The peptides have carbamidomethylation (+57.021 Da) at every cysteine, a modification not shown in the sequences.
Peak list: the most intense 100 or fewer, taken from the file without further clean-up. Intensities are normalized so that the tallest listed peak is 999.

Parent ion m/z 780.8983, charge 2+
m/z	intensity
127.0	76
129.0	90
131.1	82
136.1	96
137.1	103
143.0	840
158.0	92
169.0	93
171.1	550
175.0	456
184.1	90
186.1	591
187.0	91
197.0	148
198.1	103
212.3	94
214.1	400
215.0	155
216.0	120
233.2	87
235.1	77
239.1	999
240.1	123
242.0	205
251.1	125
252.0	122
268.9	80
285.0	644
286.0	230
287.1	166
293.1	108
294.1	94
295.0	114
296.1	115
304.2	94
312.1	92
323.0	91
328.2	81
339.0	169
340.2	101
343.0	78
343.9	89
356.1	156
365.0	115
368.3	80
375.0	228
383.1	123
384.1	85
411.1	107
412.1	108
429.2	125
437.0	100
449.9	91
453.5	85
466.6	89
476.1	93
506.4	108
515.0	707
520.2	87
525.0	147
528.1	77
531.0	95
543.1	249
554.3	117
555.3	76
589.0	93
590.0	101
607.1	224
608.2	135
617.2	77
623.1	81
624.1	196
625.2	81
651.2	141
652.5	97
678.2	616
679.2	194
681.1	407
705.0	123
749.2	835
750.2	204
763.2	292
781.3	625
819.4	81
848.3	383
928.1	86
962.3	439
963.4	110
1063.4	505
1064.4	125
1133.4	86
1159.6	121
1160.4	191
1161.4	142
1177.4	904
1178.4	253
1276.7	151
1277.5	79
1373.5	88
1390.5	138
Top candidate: AVNVNTNVAAMTAQ(deam)R (very high, 99%)
Modified residues: deamidation on Q14 | Elemental formula: C63H109N21O23S | Theoretical neutral mass: 1559.7726 Da | Precursor mass error: +6.1 ppm | Matched intensity: 41% | Bonds covered: 13 of 14
Assigned peaks: y11 at 1177.4, a2 at 143.0, y7 at 749.2, b3 at 285.0, y6 at 678.2, b2 at 171.1, y10 at 1063.4, y1 at 175.0, y9 at 962.3, y8 at 848.3, y11 M+1 at 1178.4, y3 at 375.0, y5 at 607.1, y7 M+1 at 750.2, y6 M+1 at 679.2, a4 at 356.1, y13 at 1390.5, y10 M+1 at 1064.4, y9 M+1 at 963.4, y2 at 304.2, y4 at 476.1, y1-NH3 at 158.0, b4 at 384.1

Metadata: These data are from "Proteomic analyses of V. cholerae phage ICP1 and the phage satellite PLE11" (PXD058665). The study covers Vibrio cholerae O1 biovar El Tor str. N16961 and Vibrio phage ICP1_2006_E. Experimental condition: strain: ICP1_2006_Dha_E deltaCRISPR deltacas2-3; material: purified ICP1 virions; genotype: PLE-negative host; treatment: infection with ICP1_2006_Dha_E deltaCRISPR deltacas2-3 at MOI 2.5. The proteins underwent trypsin digestion. Instrument: Orbitrap Fusion Lumos (fragmentation by HCD). MS2 resolution: low (0.5 m/z tolerance).